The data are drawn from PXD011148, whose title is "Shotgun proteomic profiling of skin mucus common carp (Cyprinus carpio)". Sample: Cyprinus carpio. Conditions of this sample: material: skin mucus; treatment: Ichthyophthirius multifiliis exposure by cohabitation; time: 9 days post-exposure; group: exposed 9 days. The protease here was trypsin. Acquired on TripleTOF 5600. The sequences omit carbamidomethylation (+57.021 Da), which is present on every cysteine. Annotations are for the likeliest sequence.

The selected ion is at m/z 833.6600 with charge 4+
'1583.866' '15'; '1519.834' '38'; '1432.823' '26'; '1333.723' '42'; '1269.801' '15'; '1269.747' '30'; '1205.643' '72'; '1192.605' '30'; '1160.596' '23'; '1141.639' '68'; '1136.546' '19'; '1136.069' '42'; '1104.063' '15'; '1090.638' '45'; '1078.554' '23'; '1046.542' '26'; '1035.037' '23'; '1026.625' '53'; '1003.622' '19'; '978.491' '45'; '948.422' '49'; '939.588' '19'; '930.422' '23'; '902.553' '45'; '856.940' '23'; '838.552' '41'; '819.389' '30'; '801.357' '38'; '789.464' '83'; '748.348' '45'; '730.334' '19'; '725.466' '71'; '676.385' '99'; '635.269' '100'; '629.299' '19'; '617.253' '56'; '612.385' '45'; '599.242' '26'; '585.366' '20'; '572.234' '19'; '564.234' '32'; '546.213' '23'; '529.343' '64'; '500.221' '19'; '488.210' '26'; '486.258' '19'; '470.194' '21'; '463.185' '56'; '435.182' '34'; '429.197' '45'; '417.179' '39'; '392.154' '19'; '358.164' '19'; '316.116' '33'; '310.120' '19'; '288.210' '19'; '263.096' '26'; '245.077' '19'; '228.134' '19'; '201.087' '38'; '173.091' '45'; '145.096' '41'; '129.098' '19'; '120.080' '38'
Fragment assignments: 120.080 F immonium, 145.096 a2, 173.091 b2, 201.087 int. EA, 228.134 int. LN, 245.077 int. DE, 316.116 int. DEA, 358.164 int. ELD, 417.179 b4-H2O, 429.197 int. DEAI, 435.182 b4, 463.185 int. AFDE, 529.343 y4, 546.213 b5-H2O, 564.234 b5, 612.385 y5-CH4SO, 617.253 b6-H2O, 635.269 b6, 676.385 y5, 725.466 y6-CH4SO, 730.334 b7-H2O, 748.348 b7, 789.464 y6, 819.389 b8, 838.552 y7-CH4SO, 856.940 y14^2+, 902.553 y7, 930.422 b9-H2O, 948.422 b9, 978.491 y16^2+, 1026.625 y9-CH4SO, 1035.037 y17^2+, 1078.554 y18^2+, 1090.638 y9, 1104.063 y19-CH4SO^2+, 1136.069 y19^2+, 1192.605 y20^2+, 1205.643 y10, 1269.747 y11-CH4SO, 1432.823 y12-CH4SO, 1583.866 y13
Candidate: TAFDEAIAELDSLNEESYKDSTLIM(ox)QLLR
Chance of being right: 99%
Next best: none found
Calculated mass: 3330.6177 Da | Neutral mass: 3330.611 Da